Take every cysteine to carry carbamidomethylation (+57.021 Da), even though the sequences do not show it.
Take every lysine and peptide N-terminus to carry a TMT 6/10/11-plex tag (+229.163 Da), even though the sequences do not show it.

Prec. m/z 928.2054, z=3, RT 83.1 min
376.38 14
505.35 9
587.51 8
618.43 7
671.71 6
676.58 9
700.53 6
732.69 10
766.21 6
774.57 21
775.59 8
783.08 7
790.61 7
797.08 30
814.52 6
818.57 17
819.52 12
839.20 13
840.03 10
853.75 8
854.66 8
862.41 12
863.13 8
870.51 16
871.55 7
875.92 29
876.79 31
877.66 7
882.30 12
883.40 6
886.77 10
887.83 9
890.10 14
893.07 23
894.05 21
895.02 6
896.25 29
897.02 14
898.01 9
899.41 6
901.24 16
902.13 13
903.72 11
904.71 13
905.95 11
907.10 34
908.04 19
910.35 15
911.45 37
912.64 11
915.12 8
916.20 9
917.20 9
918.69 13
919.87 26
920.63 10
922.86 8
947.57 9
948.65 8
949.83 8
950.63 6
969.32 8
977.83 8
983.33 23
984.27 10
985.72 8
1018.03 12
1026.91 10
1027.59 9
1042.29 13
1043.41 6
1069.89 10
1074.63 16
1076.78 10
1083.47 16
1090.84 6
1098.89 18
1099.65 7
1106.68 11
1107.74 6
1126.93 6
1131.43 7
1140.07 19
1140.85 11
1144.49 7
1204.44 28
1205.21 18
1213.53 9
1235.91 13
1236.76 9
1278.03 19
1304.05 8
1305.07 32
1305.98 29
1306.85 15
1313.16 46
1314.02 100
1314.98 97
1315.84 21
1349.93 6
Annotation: y1 at 376.38, y2 at 505.35, b1 at 587.51, y3 at 618.43, b2 at 700.53, y9^2 at 774.57, b3 at 814.52, y5 at 818.57, y10^2 at 839.20, y11^2 at 903.72, b9^2 at 918.69, y6 at 947.57, b10^2 at 983.33, b11^2 at 1026.91, y13^2 at 1042.29, y7 at 1076.78, b12^2 at 1083.47, y14^2 at 1098.89, b5 at 1106.68, b5 13C at 1107.74, b14^2 at 1204.44, b7 at 1349.93
Leading candidate: KLNYEENKEESLLEK (near certain)
Modified residues: only the fixed ones; Chemical formula: C113[13C]16H212N24[15N]4O38; Calculated mass: 2781.5936 Da; Error: +0.3 ppm; Bond coverage: 14 of 14

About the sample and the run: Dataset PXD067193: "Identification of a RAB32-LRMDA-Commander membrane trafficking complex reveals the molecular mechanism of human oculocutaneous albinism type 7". Sample source (organism): Homo sapiens. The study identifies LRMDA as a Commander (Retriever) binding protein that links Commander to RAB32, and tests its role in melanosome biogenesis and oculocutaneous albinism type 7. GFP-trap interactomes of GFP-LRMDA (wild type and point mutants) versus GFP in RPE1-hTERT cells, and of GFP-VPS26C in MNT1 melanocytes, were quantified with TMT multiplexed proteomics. Recorded for this sample: material: GFP-trap pulldown from cultured cells; treatment: GFP-trap pull-down; method: TMT 10plex, high-pH fractionated, SPS-MS3, Proteome Discoverer result file. Digested with trypsin. Peptides were fragmented with CID. Low-resolution MS/MS; allow 0.5 m/z on fragment masses.